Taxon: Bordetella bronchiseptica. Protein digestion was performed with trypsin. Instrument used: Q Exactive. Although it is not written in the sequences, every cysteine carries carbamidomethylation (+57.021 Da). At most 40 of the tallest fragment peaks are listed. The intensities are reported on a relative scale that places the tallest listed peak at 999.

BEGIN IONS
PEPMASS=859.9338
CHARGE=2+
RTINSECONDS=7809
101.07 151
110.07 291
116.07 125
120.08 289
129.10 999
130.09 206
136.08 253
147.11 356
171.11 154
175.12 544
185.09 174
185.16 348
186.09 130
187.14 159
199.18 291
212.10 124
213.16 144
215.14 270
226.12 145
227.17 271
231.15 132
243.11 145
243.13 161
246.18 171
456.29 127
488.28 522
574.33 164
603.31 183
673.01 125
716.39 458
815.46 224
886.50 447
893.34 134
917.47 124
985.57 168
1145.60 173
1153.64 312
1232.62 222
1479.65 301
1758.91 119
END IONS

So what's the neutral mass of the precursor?
In daltons, 1717.853, from (m/z − 1.00728) × 2.

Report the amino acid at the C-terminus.
The residue is lysine (K).

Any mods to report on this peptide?
Nope.

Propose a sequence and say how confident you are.
LGTTNSCVAVLDGGQVK
Match probability: 0.90

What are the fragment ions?
101.07 is imm(Q), 129.10 is y1-18, 130.09 is y1-17, 147.11 is y1, 171.11 is b2, 243.11 is internal GGQ, 246.18 is y2, 488.28 is y5, 603.31 is y6, 716.39 is y7, 815.46 is y8, 886.50 is y9, 985.57 is y10, 1145.60 is y11, 1232.62 is y12

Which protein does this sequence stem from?
Chaperone protein DnaK (dnaK, Q7WGI4), residues 9 to 25.

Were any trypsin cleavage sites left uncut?
No missed sites.

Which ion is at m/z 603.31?
m/z 603.31 is due to y6, that is, the last 6 residues (DGGQVK), charge 1+.

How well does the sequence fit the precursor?
m/z calculated: 859.9407. Resulting error: -8.0 ppm.